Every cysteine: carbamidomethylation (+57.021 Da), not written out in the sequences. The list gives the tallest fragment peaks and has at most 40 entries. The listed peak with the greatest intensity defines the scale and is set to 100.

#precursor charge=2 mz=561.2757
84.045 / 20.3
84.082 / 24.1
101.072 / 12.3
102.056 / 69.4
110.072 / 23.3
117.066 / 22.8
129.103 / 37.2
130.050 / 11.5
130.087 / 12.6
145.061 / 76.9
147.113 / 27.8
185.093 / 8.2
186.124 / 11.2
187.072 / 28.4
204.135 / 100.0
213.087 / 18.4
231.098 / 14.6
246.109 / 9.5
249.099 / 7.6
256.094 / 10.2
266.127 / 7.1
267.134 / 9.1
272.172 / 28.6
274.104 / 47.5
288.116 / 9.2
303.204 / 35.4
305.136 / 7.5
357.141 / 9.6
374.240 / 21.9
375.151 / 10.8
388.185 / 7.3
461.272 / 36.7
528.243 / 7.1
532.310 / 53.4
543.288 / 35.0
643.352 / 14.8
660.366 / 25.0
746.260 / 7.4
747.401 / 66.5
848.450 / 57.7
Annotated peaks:
147.11: y1
204.14: y2
303.20: y3
374.24: y4
461.27: y5
532.31: y6
660.37: y7
747.40: y8
848.45: y9
145.06: b2
274.10: b3
375.15: b4
129.10: y1-18
130.09: y1-17
186.12: y2-18
256.09: b3-18
357.14: b4-18
117.07: a2
246.11: a3
187.07: int. GE
213.09: int. ET-18
231.10: int. ET
388.19: int. TSQA
84.05: imm E-18
84.08: imm K-17
101.07: imm Q
102.06: imm E
Possible peptides:
* SGETSQASAVGK, firm
Modified residues: none | Chemical formula: C44H76N14O20 | Theoretical neutral mass: 1120.5360 Da | Precursor mass error: +0.7 ppm | Intensity explained: 83% | Source protein: Ankyrin-2 (Ank2, Q8C8R3) | Protein positions: 1628-1639 | Species: Mus musculus | Measured neutral mass: 1120.537 Da | Order not shown by the fragments: S1-G2

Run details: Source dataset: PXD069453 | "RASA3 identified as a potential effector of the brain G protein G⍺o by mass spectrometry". Material from Mus musculus was analysed. Whole brain lysate pretreated with GDP or GTPγS; anti-Gαo or control IgG crosslinked-bead IP; short SDS-PAGE gel plug, in-gel trypsin digestion; nanoACQUITY UPLC C18, Q Exactive Plus DDA HCD. Sample conditions: material: whole brain lysate immunoprecipitate; treatment: anti-Gαo IP, GTPγS; dose: 100 µM nucleotide; extract: gel plug in-gel tryptic digest. Digested with trypsin. Analysis was carried out on Q Exactive Plus.